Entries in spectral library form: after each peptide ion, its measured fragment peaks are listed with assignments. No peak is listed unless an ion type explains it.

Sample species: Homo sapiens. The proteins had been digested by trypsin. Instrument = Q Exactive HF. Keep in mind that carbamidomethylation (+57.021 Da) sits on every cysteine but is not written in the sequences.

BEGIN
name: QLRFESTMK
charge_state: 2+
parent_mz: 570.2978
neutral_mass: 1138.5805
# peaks
84.045[17] (immonium E-H2O); 84.081[50] (immonium K-NH3); 86.097[15] (immonium L/I);
101.071[13] (a1); 101.108[5] (immonium K); 102.055[10] (immonium E);
104.053[78] (immonium M); 112.087[4] (immonium R-NH3); 120.081[5] (immonium F);
129.102[91] (y1-H2O); 130.086[56] (y1-NH3); 147.113[100] (y1);
214.155[6] (a2); 225.123[3] (b2-NH3); 242.150[3] (b2);
260.143[6] (y2-H2O); 278.153[38] (y2); 372.195[5] (b6-H2O++);
379.200[6] (y3); 398.249[3] (b3); 422.719[11] (b7-H2O++);
431.725[4] (b7++); 466.233[13] (y4); 506.270[2] (y8++);
528.290[3] (b4-NH3); 561.292[49] (precursor-H2O++); 561.788[51] (precursor-NH3++);
595.272[4] (y5); 646.369[4] (a5); 657.336[8] (b5-NH3);
674.360[17] (b5); 742.343[6] (y6); 743.385[7] (b6-H2O);
744.372[4] (b6-NH3); 761.396[14] (b6); 834.446[17] (a7);
844.430[20] (b7-H2O); 862.441[52] (b7); 881.424[3] (y7-NH3);
898.442[4] (y7); 965.486[30] (a8); 975.472[7] (b8-H2O);
976.462[6] (b8-NH3); 993.482[37] (b8)
END
How sure: 99%

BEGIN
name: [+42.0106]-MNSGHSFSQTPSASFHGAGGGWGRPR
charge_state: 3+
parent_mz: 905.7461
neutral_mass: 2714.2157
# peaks
186.088[7] (internal GAG); 260.107[10] (a2); 272.172[7] (y2);
288.101[11] (b2); 414.145[9] (b4-H2O); 485.752[11] (y10++);
541.220[20] (a5); 554.284[14] (y11++); 569.211[28] (b5);
656.244[20] (b6); 671.339[13] (y13++); 671.840[14] (y13++ isotope);
798.896[33] (y16++); 803.319[8] (b7); 810.046[12] (y24+++);
848.059[13] (y25+++); 848.397[28] (y25+++ isotope); 849.419[20] (y17++);
899.745[48] (precursor-H2O+++); 900.078[94] (precursor-NH3+++); 913.447[14] (y18++);
937.405[8] (b18++); 948.453[9] (y19-NH3++); 953.486[8] (y10-NH3);
956.958[39] (y19++); 970.493[6] (y10); 1030.500[46] (y20++);
1065.007[12] (y21-H2O++); 1074.013[100] (y21++); 1090.515[6] (y11-NH3);
1142.546[16] (y22++); 1171.063[18] (y23++); 1214.569[15] (y24++);
1271.599[7] (y25++)
END
How sure: 99%

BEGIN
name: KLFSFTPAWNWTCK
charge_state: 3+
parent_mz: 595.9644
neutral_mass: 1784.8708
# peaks
129.103[43] (y1-H2O); 130.087[6] (y1-NH3); 133.043[4] (immonium C(cam));
141.103[17] (internal PA-CO); 147.113[12] (y1); 159.092[100] (immonium W);
169.097[16] (internal PA); 186.124[2] (b3-H2O++); 207.113[4] (internal FS-CO);
235.108[5] (internal FS); 242.187[4] (b2); 249.124[2] (internal FT);
262.085[6] (internal TC); 273.136[4] (internal WN-CO); 301.130[12] (internal WN);
307.144[32] (y2); 336.156[3] (internal SFT); 353.702[4] (b6-H2O++);
355.178[7] (internal PAW); 362.706[3] (b6++); 371.244[4] (b3-H2O);
389.258[5] (b3); 402.177[2] (internal NWT); 408.192[37] (y3);
439.190[3] (y6-NH3++); 447.700[3] (y6++); 458.278[5] (b4-H2O);
469.220[4] (internal PAWN); 476.289[8] (b4); 483.224[6] (y7++);
523.230[6] (y8-NH3++); 531.746[22] (y8++); 576.261[4] (y4-H2O);
594.271[32] (y4); 605.349[5] (b5-H2O); 623.357[22] (b5);
691.286[7] (y5-NH3); 696.410[7] (a6); 706.394[26] (b6-H2O);
708.313[39] (y5); 724.404[39] (b6); 864.498[3] (a8);
874.487[5] (b8-H2O); 877.369[6] (y6-NH3); 892.494[26] (b8);
894.389[34] (y6); 965.430[19] (y7); 1045.455[7] (y8-NH3);
1062.486[20] (y8)
END
How sure: 99%

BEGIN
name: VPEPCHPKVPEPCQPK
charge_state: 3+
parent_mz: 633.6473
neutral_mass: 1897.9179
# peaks
147.113[5] (y1); 169.134[15] (a2); 197.129[17] (b2);
199.108[45] (internal PE-CO); 226.155[15] (y2-H2O); 227.103[59] (internal PE);
244.166[24] (y2); 258.091[6] (internal PC); 315.158[3] (y5++);
325.224[8] (internal PKV); 326.172[10] (b3); 355.198[3] (y3-NH3);
386.150[9] (internal PCQ); 395.150[14] (internal PCH); 428.206[21] (y7++);
464.231[5] (b8-H2O++); 473.236[15] (b8++); 477.737[2] (y8++);
484.188[2] (internal PEPC); 513.763[2] (b9-H2O++); 522.770[6] (b9++);
524.193[2] (internal EPCH); 525.261[11] (y13+++); 590.314[8] (y10++);
600.625[38] (y15+++); 620.300[9] (internal PCHPK); 629.309[41] (y5);
649.836[3] (y11-H2O++); 658.845[7] (y11++); 719.370[8] (internal PCHPKV);
720.308[7] (b6); 738.860[5] (y12++); 758.352[4] (y6);
787.386[100] (y13++); 842.903[15] (y14-H2O++); 851.907[12] (y14++);
855.404[66] (y7); 900.434[27] (y15++); 927.452[4] (b8-H2O);
936.466[3] (y8-H2O); 945.464[11] (b8); 954.473[11] (y8);
1026.524[3] (b9-H2O); 1044.531[2] (b9); 1082.564[3] (y9);
1179.624[20] (y10)
END
How sure: 99%

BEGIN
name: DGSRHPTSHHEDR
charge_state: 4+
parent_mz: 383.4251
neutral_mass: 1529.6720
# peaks
110.072[100] (immonium H); 112.087[4] (immonium R-NH3); 145.060[3] (a2);
158.092[2] (y1-NH3); 171.113[4] (internal PT-CO); 175.119[15] (y1);
181.096[2] (internal PT-H2O); 197.103[4] (internal SH-CO); 199.108[2] (internal PT);
225.099[3] (internal SH); 239.113[1] (internal HE-CO); 267.108[2] (internal HE);
278.627[3] (y4++); 290.146[10] (y2); 301.163[3] (internal GSR);
326.147[2] (internal TSH); 347.155[2] (y5++); 402.163[1] (y3-NH3);
416.189[8] (b4); 419.188[19] (y3); 423.199[2] (internal HPTS);
438.221[3] (internal GSRH); 525.254[3] (a5); 535.241[2] (b5-H2O);
553.247[6] (b5); 556.246[10] (y4); 780.335[3] (y6)
END
How sure: 99%